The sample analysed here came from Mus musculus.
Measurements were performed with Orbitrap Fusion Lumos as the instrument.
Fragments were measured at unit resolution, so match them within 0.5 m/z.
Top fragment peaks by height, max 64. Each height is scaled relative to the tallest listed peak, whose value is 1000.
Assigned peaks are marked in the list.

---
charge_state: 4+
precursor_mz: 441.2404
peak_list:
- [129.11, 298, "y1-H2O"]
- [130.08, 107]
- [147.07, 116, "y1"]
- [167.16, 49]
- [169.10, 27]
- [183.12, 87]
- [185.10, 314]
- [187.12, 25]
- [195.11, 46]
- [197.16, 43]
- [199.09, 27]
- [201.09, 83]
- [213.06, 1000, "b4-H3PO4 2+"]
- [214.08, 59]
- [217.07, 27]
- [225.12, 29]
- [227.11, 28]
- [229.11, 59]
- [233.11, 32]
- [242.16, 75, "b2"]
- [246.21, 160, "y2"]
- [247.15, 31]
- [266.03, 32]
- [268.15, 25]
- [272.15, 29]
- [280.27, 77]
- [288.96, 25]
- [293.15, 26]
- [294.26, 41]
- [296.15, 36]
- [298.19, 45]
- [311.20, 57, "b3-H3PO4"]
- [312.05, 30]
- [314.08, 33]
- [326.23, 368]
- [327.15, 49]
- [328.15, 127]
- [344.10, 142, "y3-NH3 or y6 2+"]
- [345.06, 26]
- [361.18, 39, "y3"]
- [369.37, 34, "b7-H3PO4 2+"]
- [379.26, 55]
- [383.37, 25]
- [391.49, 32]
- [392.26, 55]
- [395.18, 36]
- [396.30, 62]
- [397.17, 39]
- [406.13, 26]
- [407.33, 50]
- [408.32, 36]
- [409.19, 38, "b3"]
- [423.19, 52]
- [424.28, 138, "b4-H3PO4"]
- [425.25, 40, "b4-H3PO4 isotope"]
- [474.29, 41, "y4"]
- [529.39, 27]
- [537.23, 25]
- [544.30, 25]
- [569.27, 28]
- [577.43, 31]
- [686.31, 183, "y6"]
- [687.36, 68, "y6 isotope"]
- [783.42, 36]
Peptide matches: {"KLS[Phospho]LPTDLKPDLDVK": "85%", "KLSLPT[Phospho]DLKPDLDVK": "15%"}
These differ only in where the modification sits.
Modifications: phosphorylation on S3
Theoretical neutral mass: 1760.9325 Da
Explained intensity: 48%
Cleavages seen: 7 of 14
Protein: Syntaxin-binding protein 5 (Stxbp5, Q8K400)
Residues: 758-772
Species: Mus musculus
Measured neutral mass: 1760.932 Da